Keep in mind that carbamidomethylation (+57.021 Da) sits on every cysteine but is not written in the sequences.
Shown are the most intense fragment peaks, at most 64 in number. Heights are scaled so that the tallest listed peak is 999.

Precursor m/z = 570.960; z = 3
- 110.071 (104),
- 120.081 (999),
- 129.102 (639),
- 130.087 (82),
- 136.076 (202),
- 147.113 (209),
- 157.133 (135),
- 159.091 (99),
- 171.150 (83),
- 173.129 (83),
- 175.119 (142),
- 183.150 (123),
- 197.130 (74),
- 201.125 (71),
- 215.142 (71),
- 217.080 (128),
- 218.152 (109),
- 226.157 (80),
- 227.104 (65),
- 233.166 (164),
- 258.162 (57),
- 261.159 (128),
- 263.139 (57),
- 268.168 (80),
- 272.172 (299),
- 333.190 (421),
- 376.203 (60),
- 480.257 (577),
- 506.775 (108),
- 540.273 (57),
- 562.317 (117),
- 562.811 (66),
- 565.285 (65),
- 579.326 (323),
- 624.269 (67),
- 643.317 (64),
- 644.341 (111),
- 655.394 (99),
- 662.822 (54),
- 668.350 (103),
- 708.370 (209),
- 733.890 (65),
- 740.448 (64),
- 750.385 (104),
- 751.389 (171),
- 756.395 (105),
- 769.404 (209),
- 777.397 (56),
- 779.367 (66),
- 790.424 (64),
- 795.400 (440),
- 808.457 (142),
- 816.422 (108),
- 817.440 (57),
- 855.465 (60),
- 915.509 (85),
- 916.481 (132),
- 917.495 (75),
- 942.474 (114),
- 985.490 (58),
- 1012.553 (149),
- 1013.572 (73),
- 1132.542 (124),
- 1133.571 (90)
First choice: KPWQQTFSEVFGTR
Confidence in the match: very strong, 99%
Mods: none
Elemental formula: C79H115N21O22
Share of listed intensity explained: 48%
Protein match: Palmitoyltransferase ZDHHC21 (Zdhhc21, Q9D270)
Organism: Mus musculus
Neutral mass: 1709.858 Da
Order not fixed by the main ion series: K1-P2, W3-Q5, G12-T13
Peak assignments: 120.081 (immonium F), 159.091 (immonium W), 175.119 (y(1)), 217.080 (int. SE), 226.157 (b(2)), 333.190 (y(3)), 376.203 (b(6)-H2O^2+), 480.257 (y(4)), 565.285 (parent-NH3^3+), 579.326 (y(5)), 668.350 (b(5)), 708.370 (y(6)), 751.389 (b(6)-H2O), 769.404 (b(6)), 777.397 (y(7)-H2O), 795.400 (y(7)), 916.481 (b(7)), 942.474 (y(8)), 985.490 (b(8)-H2O), 1132.542 (b(9))

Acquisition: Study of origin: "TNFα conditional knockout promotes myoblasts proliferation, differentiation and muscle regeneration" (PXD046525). Taxon: Mus musculus. The sample: material: primary myoblasts; genotype: floxed control (Tnf flox); time: 2 days differentiation; extract: cytoplasmic protein fraction. Protein cleavage by trypsin. Acquired on Orbitrap Exploris 480 with HCD.